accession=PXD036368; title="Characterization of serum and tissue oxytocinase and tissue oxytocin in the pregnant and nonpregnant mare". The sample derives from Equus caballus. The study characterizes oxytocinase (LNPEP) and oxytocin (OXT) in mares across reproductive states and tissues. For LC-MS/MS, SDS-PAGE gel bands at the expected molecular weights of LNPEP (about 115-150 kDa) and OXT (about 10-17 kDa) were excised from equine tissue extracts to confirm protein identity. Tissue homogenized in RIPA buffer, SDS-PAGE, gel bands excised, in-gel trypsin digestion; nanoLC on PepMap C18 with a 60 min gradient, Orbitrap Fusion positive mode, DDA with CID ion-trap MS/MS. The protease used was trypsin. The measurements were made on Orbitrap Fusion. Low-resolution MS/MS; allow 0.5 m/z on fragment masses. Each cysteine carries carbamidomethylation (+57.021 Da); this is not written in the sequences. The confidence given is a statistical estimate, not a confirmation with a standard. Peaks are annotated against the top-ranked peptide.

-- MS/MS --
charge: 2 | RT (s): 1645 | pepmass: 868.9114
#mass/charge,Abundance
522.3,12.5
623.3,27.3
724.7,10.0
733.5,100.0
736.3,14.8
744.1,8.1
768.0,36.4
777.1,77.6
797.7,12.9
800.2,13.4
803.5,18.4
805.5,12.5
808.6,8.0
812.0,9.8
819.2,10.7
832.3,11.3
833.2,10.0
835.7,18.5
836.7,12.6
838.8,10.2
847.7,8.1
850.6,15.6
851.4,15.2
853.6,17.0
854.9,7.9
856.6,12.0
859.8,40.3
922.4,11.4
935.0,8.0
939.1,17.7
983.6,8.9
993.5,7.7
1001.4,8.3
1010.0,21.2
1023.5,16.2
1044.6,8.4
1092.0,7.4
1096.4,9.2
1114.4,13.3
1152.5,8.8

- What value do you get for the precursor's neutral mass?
  Computed: 1735.808 Da. Method: (m/z − 1.00728) × 2.

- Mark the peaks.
  y4 = 522.3, y5 +T = 623.3, y6 +I = 736.3, y7 +W = 922.4, y8 +T = 1023.5, y9 +E = 1152.5, y12 2+ +PSE = 733.5, y13 2+ +S = 777.1, b9 = 1001.4, b10 +I = 1114.4, y13-H2O 2+ = 768.0, b10-H2O = 1096.4, p-H2O 2+ = 859.8

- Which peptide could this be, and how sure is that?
  LASPSEETWITCTNK
Conf.: confident, 99%

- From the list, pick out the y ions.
  y4, y5, y6, y7, y8, y9, y12 and y13.

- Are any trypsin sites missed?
  Missed sites: 0.